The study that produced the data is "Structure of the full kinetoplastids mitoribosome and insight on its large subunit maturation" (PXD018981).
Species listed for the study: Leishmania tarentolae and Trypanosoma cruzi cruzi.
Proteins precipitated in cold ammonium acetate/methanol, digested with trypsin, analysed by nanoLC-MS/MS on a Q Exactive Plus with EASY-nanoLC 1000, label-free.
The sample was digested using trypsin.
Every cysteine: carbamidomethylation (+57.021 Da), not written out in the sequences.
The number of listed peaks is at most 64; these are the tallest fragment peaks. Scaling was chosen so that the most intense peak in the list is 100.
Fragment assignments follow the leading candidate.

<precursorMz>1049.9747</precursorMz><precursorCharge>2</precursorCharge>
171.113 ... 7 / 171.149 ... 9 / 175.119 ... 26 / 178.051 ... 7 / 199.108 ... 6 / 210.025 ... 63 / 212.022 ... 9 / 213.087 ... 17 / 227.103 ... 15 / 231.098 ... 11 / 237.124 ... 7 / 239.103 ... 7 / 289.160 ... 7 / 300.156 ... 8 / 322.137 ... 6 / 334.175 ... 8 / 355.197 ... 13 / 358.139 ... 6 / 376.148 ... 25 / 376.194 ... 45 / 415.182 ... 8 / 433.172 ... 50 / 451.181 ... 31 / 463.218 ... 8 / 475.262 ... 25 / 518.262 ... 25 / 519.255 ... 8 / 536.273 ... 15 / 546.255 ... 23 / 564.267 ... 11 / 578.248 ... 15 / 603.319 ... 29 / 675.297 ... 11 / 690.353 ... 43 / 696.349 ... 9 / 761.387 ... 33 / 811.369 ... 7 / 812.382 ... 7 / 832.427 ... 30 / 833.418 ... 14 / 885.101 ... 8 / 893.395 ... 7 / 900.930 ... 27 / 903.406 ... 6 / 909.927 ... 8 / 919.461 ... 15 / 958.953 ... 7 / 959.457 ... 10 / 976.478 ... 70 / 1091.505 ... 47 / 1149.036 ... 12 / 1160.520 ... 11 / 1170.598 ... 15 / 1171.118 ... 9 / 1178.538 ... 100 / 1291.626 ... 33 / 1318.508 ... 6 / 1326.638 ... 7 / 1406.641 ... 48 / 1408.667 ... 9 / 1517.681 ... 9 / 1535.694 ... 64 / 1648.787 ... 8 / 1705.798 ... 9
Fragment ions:
171.113 → int(GI)
175.119 → y(1)+
213.087 → b(2)-H2O+
231.098 → b(2)+
289.160 → y(2)+
300.156 → int(GIE)
322.137 → int(TYG)
334.175 → int(YGI)
376.148 → b(3)-H2O+
376.194 → y(3)+
415.182 → int(GIED)
433.172 → b(4)-H2O+
451.181 → b(4)+
463.218 → int(YGIE)
475.262 → y(4)+
536.273 → a(5)+
546.255 → y(12)++
564.267 → b(5)+
603.319 → y(6)+
675.297 → b(6)-H2O+
690.353 → y(7)+
761.387 → y(8)+
832.427 → y(9)+
903.406 → b(8)-H2O+
919.461 → y(10)+
959.457 → y(11)-NH3+
976.478 → y(11)+
1091.505 → y(12)+
1160.520 → y(13)-H2O+
1178.538 → y(13)+
1291.626 → y(14)+
1406.641 → y(15)+
1517.681 → y(16)-H2O+
1535.694 → y(16)+
1648.787 → y(17)+
1705.798 → y(18)+
Likeliest peptide: ETYGIEDLSDGSAASGAVSNR
Certainty: very likely, 90%
Modifications: none; Calculated mass: 2097.9451 Da; Intensity explained: 73%; Backbone bonds with an ion: 18 of 20; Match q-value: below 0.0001; Organism: Leishmania tarentolae